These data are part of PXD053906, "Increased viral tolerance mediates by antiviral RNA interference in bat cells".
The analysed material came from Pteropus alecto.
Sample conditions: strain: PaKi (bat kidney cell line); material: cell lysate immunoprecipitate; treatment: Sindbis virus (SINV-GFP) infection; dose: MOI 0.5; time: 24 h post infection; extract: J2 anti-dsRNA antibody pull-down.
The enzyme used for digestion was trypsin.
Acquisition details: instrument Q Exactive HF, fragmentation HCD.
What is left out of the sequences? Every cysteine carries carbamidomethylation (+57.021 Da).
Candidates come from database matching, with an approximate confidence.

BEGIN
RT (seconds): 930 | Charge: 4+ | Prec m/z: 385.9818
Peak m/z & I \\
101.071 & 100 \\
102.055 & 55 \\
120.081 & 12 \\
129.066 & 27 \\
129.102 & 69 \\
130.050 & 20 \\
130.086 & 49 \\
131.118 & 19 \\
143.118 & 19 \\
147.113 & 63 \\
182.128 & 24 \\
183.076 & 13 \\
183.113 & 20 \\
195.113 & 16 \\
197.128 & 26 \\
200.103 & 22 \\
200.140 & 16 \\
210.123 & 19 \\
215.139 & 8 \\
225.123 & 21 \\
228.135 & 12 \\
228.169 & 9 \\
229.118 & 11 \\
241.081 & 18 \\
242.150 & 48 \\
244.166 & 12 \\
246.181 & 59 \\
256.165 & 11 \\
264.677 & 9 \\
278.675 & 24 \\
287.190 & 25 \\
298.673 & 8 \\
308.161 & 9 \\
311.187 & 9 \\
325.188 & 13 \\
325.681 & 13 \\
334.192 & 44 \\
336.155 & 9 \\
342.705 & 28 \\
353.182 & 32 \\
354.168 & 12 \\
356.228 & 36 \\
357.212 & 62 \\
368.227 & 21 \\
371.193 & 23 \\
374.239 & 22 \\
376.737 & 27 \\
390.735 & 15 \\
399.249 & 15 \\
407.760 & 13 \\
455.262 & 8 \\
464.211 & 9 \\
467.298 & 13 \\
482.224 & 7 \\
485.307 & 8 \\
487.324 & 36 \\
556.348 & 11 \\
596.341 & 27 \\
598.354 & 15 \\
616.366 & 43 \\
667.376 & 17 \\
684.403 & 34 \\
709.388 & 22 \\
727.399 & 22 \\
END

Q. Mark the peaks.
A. 101.071 = Imm-Q | 102.055 = Imm-E | 129.102 = b2++ | 130.086 = y1-NH3+ | 147.113 = y1+ | 200.103 = internal AQ | 200.140 = internal QV-CO | 228.135 = internal QV | 228.169 = y2-H2O+ | 229.118 = internal VE | 242.150 = internal QL | 244.166 = y4++ | 246.181 = y2+ | 278.675 = b5++ | 334.192 = b6-NH3++ | 342.705 = b6++ | 353.182 = internal LQE-H2O | 356.228 = y3-H2O+ | 357.212 = y3-NH3+ | 371.193 = internal LQE | 374.239 = y3+ | 390.735 = b7-NH3++ | 399.249 = b7++ | 467.298 = b4-H2O+ | 485.307 = b4+ | 487.324 = y4+ | 556.348 = b5+ | 598.354 = y5-H2O+ | 616.366 = y5+ | 667.376 = b6-NH3+ | 684.403 = b6+ | 727.399 = y6-NH3+

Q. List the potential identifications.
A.
#1 KKVEAQLQELQVK, probability 99%

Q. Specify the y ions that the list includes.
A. y1, y2, y3, y4 and y5.

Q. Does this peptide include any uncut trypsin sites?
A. Yes: after K1 and K2 (2 in all).

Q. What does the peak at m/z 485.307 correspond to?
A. That peak, m/z 485.307, is b4+: the first 4 residues (KKVE), charge 1+.

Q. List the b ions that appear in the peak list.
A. b2, b4, b5, b6 and b7.